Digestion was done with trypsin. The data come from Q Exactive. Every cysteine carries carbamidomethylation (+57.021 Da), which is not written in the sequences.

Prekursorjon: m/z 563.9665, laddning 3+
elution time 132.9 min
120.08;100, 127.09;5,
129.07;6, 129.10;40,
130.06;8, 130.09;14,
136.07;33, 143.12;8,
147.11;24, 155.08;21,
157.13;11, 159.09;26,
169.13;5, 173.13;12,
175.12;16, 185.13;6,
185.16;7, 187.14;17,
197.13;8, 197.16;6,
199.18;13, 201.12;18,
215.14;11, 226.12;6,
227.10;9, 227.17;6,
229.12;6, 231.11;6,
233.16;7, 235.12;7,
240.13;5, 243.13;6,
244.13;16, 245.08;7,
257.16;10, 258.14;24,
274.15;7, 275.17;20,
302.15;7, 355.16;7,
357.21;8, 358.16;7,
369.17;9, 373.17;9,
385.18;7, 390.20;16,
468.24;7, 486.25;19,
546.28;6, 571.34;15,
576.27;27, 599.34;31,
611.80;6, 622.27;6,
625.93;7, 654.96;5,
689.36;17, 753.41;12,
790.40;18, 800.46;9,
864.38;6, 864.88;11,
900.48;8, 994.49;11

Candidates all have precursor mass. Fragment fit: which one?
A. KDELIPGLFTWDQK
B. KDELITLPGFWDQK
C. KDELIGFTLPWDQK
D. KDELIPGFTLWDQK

KDELIPGFTLWDQK (D).

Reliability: very strong, 99%
Annotated peaks: 120.08 F immonium | 127.09 int(PG-CO) | 129.10 y1-H2O+ | 130.09 y1-NH3+ | 147.11 y1+ | 155.08 int(PG) | 159.09 W immonium | 187.14 int(TL-CO) | 197.13 int(TL-H2O) | 199.18 int(LI-CO) | 215.14 int(TL) | 226.12 b2-H2O+ | 227.10 b2-NH3+ | 227.17 int(LI) | 235.12 b4-NH3++ | 243.13 int(EL) | 244.13 b2+ | 245.08 int(DE) | 257.16 y2-H2O+ | 258.14 y2-NH3+ | 275.17 y2+ | 302.15 int(PGF) | 355.16 b3-H2O+ | 358.16 int(DEL) | 373.17 b3+ | 390.20 y3+ | 468.24 b4-H2O+ | 486.25 b4+ | 546.28 y9++ | 571.34 a5+ | 576.27 y4+ | 599.34 b5+ | 689.36 y5+ | 753.41 b7+ | 790.40 y6+ | 900.48 b8+ | 994.49 y8+